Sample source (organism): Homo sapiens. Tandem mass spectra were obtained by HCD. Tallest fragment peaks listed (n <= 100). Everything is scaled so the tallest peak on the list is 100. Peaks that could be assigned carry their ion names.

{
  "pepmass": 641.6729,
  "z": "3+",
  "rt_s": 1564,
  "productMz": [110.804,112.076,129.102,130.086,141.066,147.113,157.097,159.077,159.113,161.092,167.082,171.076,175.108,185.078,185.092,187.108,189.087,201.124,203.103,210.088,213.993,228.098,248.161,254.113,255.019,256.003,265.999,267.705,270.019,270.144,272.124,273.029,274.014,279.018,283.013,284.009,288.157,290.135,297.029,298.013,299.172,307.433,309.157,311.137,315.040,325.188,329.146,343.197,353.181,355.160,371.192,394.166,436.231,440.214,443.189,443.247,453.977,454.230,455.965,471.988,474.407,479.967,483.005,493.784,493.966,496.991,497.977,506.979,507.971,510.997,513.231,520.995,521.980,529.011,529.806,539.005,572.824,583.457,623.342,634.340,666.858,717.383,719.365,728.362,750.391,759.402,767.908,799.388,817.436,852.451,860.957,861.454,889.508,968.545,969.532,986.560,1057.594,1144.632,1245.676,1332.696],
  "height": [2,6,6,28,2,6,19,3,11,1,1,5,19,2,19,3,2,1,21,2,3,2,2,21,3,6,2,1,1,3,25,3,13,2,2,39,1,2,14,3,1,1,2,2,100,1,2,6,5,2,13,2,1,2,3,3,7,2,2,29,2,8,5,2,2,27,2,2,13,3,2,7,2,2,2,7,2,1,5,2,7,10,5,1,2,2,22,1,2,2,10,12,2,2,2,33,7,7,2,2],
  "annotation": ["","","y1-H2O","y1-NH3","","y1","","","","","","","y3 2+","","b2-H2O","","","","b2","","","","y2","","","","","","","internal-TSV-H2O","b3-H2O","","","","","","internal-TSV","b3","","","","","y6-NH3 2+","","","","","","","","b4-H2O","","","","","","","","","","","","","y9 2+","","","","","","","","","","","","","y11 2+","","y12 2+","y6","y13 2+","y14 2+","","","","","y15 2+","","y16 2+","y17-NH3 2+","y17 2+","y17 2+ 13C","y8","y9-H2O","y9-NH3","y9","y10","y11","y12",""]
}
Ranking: {"TTSVTTSTSAPVRPTSTTK": 0.99}
Modifications: none
Formula: C79H139N23O32
Monoisotopic mass: 1921.9956 Da
Precursor error: +0.6 ppm
Explained intensity: 38%
Bond coverage: 14 of 18
Source protein: Ly6/PLAUR domain-containing protein 3 (LYPD3, O95274)
Protein positions: 252-270
Protein's organism: Homo sapiens
Residues whose order the peaks leave open: V12-R13, P14-S16